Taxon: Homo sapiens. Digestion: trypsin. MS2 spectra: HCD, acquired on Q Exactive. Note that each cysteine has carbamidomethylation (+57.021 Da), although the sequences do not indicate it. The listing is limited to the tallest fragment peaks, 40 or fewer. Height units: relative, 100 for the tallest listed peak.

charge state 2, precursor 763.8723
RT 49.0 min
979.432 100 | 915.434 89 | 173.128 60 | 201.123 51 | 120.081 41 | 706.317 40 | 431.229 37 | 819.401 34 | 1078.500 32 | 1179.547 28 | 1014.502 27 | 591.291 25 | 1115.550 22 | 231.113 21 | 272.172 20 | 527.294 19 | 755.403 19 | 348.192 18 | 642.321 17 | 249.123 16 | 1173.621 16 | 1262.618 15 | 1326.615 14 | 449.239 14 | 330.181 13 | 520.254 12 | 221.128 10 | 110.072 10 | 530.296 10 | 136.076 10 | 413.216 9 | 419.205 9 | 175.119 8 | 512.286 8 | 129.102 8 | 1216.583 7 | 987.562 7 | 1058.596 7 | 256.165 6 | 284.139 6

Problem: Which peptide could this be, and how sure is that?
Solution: SIFTVCLDATM[Oxidation]PR - secure

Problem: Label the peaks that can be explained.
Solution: {"120.081": "imm F", "173.128": "a2", "175.119": "y1", "201.123": "b2", "221.128": "internal FT-CO", "231.113": "internal FT-H2O", "249.123": "internal FT", "272.172": "y2", "330.181": "b3-H2O", "348.192": "b3", "419.205": "y3", "431.229": "b4-H2O", "449.239": "b4", "520.254": "y4", "527.294": "y5-CH4SO", "530.296": "b5-H2O", "591.291": "y5", "642.321": "y6-CH4SO", "706.317": "y6", "755.403": "y7-CH4SO", "819.401": "y7", "915.434": "y8-CH4SO", "979.432": "y8", "1014.502": "y9-CH4SO", "1078.500": "y9", "1115.550": "y10-CH4SO", "1179.547": "y10", "1262.618": "y11-CH4SO", "1326.615": "y11"}
Probably mixed in: LAAVDATVNQVLASR, 2+, precursor 764.43. Ions: b3 256.165, y9 987.562, y10 1058.596, y11 1173.621